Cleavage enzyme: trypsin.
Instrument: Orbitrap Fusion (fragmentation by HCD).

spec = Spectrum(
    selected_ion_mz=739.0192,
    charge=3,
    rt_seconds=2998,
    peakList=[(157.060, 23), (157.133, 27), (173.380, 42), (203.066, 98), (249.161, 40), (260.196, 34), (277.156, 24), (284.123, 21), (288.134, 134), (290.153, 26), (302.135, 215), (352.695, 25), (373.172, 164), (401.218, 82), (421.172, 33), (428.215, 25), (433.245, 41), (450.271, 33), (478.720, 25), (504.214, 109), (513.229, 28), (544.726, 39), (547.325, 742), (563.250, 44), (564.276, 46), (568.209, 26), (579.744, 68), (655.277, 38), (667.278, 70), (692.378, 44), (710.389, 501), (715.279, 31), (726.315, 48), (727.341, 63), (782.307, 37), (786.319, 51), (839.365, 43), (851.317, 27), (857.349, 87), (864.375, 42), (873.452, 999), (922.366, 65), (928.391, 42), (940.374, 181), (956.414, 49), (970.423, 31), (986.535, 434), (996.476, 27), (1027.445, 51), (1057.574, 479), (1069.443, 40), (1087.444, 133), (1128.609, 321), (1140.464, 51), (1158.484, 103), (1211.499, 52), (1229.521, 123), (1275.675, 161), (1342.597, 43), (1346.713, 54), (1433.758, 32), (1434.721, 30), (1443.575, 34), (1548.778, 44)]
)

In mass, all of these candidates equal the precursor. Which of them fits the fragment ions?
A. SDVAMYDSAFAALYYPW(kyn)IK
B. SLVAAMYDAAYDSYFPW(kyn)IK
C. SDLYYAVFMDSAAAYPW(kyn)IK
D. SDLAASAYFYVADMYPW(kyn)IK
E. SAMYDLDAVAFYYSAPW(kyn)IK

SDVAMYDSAFAALYYPW(kyn)IK (A).

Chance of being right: 90%
Peaks accounted for: 203.07 (b2), 249.16 (internal LY-CO), 260.20 (y2), 277.16 (internal LY), 284.12 (b3-H2O), 288.13 (internal PW(kyn)), 290.15 (internal AFA), 302.14 (b3), 373.17 (b4), 401.22 (internal PW(kyn)I), 421.17 (internal DSAF), 433.25 (y3-NH3), 450.27 (y3), 504.21 (b5), 547.33 (y4), 667.28 (b6), 710.39 (y5), 782.31 (b7), 851.32 (b8-H2O), 873.45 (y6), 922.37 (b9-H2O), 940.37 (b9), 986.54 (y7), 1057.57 (y8), 1069.44 (b10-H2O), 1087.44 (b10), 1128.61 (y9), 1140.46 (b11-H2O), 1158.48 (b11), 1211.50 (b12-H2O), 1229.52 (b12), 1275.68 (y10), 1342.60 (b13), 1346.71 (y11), 1433.76 (y12), 1548.78 (y13)